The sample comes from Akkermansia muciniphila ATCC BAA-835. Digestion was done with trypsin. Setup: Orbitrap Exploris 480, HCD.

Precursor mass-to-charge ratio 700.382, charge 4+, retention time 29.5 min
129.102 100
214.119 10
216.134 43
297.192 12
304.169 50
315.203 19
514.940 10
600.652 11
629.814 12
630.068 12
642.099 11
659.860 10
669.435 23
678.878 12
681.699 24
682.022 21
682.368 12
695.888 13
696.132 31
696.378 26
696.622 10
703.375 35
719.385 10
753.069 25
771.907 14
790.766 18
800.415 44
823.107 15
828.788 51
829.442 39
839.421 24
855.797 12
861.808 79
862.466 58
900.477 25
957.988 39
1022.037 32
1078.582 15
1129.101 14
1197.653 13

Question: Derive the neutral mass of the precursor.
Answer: The value is 2797.499 Da, the product of (m/z − 1.00728) and 4.

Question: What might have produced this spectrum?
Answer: SKVNLTIKDSLGHSQILELDERFR (prob. 99%)

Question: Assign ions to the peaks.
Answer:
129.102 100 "?"
214.119 10 "int(VN)"
216.134 43 "b_2"
297.192 12 "b_3-H2O"
304.169 50 "y_4 2+"
315.203 19 "b_3"
514.940 10 "y_12 3+"
600.652 11 "y_15 3+"
629.814 12 "?"
630.068 12 "?"
642.099 11 "?"
659.860 10 "y_10 2+"
669.435 23 "?"
678.878 12 "?"
681.699 24 "y_17 3+"
682.022 21 "?"
682.368 12 "?"
695.888 13 "precursor-H2O 4+"
696.132 31 "precursor-NH3 4+"
696.378 26 "precursor-NH3 4+ isotope"
696.622 10 "?"
703.375 35 "y_11 2+"
719.385 10 "y_18 3+"
753.069 25 "y_19 3+"
771.907 14 "y_12 2+"
790.766 18 "y_20 3+"
800.415 44 "y_13 2+"
823.107 15 "?"
828.788 51 "y_21 3+"
829.442 39 "?"
839.421 24 "?"
855.797 12 "?"
861.808 79 "y_22 3+"
862.466 58 "?"
900.477 25 "y_15 2+"
957.988 39 "y_16 2+"
1022.037 32 "y_17 2+"
1078.582 15 "y_18 2+"
1129.101 14 "y_19 2+"
1197.653 13 "?"

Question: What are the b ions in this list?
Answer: b2 and b3.

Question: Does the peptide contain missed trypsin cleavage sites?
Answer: The sequence shows 3: after K2, K8 and R22.

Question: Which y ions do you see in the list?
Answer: y4, y10, y11, y12, y13, y15, y16, y17, y18, y19, y20, y21 and y22.